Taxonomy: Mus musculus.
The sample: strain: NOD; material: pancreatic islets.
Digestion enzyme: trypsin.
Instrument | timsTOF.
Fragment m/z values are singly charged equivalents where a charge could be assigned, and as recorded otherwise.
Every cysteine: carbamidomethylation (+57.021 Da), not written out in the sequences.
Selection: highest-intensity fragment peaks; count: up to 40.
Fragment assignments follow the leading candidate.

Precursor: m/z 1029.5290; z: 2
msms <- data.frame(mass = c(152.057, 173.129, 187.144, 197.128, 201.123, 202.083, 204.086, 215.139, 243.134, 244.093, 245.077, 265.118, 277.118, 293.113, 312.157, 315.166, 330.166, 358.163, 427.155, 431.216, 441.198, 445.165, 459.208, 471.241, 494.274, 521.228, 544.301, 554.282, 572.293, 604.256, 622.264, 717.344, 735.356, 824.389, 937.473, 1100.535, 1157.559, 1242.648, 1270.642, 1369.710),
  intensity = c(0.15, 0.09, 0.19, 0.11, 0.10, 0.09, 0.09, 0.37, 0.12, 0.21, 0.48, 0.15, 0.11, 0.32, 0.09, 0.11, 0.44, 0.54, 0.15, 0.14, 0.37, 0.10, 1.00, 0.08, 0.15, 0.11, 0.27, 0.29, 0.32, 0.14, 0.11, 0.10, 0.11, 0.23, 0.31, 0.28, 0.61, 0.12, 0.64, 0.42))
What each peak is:
494.274	b5
824.389	b9
937.473	b10 +I
1100.535	b11 +Y
1157.559	b12 +G
1270.642	b13 +I
1369.710	b14 +V
1242.648	a13
315.166	internal NSL
445.165	internal NENS
Candidate: VGSHITGGDIYGIVNENSLI
Posterior probability: 0.90
Also possible: none in contention
Elemental formula: C90H144N24O31
Calculated mass: 2057.0429 Da
Mass error: +0.2 ppm
Share of listed intensity explained: 30%
Source protein: V-type proton ATPase catalytic subunit A (Atp6v1a, P50516)
Position in protein: 143-162
Species: Mus musculus
Measured neutral mass: 2057.043 Da
Specificity: one end was not made by the enzyme